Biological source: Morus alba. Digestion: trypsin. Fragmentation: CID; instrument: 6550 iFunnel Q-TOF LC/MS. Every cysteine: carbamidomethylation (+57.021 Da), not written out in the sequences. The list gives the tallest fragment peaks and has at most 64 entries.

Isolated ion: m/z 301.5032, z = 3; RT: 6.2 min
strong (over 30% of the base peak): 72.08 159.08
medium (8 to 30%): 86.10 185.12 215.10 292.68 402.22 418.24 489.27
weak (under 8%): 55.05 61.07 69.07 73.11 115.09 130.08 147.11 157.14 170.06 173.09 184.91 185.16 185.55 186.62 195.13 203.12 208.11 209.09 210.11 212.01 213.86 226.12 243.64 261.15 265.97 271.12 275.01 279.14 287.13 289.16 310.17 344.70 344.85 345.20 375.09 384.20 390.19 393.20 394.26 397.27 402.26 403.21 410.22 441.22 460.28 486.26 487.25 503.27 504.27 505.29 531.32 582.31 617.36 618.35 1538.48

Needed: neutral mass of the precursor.
Taking the proton mass 1.00728 off the m/z and then multiplying by 3 gives 901.488 Da.

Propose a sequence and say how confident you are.
VDALDKNK
Assignment confidence: 99%
Other contenders: n/a

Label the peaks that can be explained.
imm V 72.08; imm L/I 86.10; y1-NH3+ 130.08; y1+ 147.11; y3++ 195.13; b2+ 215.10; y4-H2O++ 243.64; y2+ 261.15; y6++ 344.70; y7++ 402.22; y4-H2O+ 486.26; y4-NH3+ 487.25; y4+ 504.27; y5+ 617.36